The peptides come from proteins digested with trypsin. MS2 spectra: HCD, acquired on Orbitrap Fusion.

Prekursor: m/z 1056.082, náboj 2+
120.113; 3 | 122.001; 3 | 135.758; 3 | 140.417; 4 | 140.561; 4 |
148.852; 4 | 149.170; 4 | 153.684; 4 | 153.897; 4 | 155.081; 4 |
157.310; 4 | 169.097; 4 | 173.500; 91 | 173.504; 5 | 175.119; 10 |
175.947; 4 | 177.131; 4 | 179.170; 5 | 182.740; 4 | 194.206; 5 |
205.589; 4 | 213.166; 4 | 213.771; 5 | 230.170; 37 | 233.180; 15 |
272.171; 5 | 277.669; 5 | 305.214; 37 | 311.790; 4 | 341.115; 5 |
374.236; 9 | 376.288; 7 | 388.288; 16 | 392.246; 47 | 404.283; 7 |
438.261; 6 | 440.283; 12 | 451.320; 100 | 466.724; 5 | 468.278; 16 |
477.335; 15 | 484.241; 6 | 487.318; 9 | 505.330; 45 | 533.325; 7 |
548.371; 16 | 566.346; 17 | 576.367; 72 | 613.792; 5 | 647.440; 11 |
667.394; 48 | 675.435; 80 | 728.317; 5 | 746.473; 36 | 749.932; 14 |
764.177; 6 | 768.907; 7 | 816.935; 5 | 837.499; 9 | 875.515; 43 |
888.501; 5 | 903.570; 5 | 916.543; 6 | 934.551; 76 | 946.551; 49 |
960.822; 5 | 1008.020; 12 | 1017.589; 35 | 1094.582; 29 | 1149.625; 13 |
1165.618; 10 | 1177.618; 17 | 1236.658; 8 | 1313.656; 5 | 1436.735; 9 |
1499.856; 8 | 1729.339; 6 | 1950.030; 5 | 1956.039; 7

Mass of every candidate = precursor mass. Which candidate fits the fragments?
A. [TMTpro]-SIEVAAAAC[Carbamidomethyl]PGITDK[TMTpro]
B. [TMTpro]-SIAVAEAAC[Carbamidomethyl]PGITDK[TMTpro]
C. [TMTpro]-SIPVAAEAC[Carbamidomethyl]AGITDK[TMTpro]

B, peptide [TMTpro]-SIAVAEAAC[Carbamidomethyl]PGITDK[TMTpro].

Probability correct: 99%
Ions assigned: internal PG (155.081), whole tag (305.214), b1 (392.246), y1 (451.320), a2 (477.335), internal PGITD (484.241), b2-H2O (487.318), b2 (505.330), a3 (548.371), y2 (566.346), b3 (576.367), a4 (647.440), y3 (667.394), b4 (675.435), b5 (746.473), y5 (837.499), b6 (875.515), y6-H2O (916.543), y6 (934.551), b7 (946.551), b8 (1017.589), y7 (1094.582), a9 (1149.625), y8 (1165.618), b9 (1177.618), y9 (1236.658), y11 (1436.735)